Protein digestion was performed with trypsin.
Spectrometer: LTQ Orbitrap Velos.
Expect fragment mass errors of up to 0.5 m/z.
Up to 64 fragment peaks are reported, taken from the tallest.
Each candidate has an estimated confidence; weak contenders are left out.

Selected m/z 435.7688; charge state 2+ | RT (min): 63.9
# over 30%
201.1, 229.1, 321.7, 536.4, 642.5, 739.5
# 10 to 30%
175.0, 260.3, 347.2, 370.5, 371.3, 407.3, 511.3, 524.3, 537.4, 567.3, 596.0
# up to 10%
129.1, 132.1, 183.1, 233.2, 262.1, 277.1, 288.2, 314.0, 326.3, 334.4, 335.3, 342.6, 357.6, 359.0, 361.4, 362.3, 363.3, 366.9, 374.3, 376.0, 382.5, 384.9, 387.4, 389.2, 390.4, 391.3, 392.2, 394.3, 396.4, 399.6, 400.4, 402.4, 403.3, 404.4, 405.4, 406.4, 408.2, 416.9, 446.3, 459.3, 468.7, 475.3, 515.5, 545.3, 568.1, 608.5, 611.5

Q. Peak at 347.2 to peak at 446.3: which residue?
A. The spacing comes out at 99.1. That corresponds to valine (V), residue mass 99.1.

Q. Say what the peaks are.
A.
- 132.1: y1 +L
- 260.3: y2 +K
- 347.2: y3 +S
- 446.3: y4 +V
- 545.3: y5 +V
- 642.5: y6 +P
- 321.7: y6^2
- 229.1: b2 +DL
- 326.3: b3 +P
- 524.3: b5 +VV
- 611.5: b6 +S
- 739.5: b7 +K
- 407.3: b4-H2O
- 201.1: a2

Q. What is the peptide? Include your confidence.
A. DLPVVSKL
Match confidence: 99%

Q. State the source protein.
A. Epoxide hydrolase 2 (EPHX2, A0AC11DPP0), residues 579 to 586; number of other genes with the same peptide: 1.

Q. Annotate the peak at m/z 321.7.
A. The peak at m/z 321.7 is the ion y6^2, which here means the last 6 residues (PVVSKL), charge 2+.

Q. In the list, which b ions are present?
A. b2, b3, b5, b6 and b7.